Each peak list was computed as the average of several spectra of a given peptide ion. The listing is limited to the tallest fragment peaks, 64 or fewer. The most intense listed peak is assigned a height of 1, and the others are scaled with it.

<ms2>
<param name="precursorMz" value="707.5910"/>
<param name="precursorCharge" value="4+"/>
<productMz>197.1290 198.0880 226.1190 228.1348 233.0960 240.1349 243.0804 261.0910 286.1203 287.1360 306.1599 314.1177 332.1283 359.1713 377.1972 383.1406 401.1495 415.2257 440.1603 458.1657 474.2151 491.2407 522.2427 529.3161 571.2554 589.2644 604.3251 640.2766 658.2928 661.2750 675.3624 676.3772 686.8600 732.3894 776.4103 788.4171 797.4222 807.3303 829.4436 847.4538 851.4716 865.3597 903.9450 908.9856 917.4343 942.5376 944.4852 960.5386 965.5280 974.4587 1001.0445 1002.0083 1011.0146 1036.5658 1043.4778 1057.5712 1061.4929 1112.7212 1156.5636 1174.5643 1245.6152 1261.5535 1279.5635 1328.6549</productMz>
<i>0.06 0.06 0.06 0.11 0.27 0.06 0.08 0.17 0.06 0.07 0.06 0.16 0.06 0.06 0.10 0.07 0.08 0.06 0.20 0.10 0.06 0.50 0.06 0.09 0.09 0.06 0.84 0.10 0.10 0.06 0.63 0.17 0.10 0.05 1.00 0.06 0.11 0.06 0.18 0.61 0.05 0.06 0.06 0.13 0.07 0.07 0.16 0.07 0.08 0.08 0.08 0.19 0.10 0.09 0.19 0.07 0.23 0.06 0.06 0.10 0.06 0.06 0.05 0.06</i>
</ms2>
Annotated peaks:
306.1599: y2
377.1972: y3
491.2407: y4
604.3251: y5
675.3624: y6
776.4103: y7
847.4538: y8
960.5386: y9
1011.0146: y20^2
261.0910: b2
332.1283: b3
589.2644: b6
474.2151: y4-NH3
829.4436: y8-H2O
415.2257: y8-H2O^2
903.9450: y18-H2O^2
1002.0083: y20-H2O^2
243.0804: b2-H2O
314.1177: b3-H2O
401.1495: b4-H2O
571.2554: b6-H2O
658.2928: b7-H2O
233.0960: a2
197.1290: internal-PV
228.1348: internal-IN
529.3161: internal-PVGFK
676.3772: y6 13C
Putative peptide: EMASGLSMPVGFKN(+0.98)GTDGSLATAINAMR (90%)
Formula: C118H195N33O41S3; Cleavages seen: 12 of 27; From protein: Phospho-2-dehydro-3-deoxyheptonate aldolase, Tyr-sensitive (aroF, P00888); Residues: 175-202

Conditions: This one is from Escherichia coli. Fragmentation was done with HCD.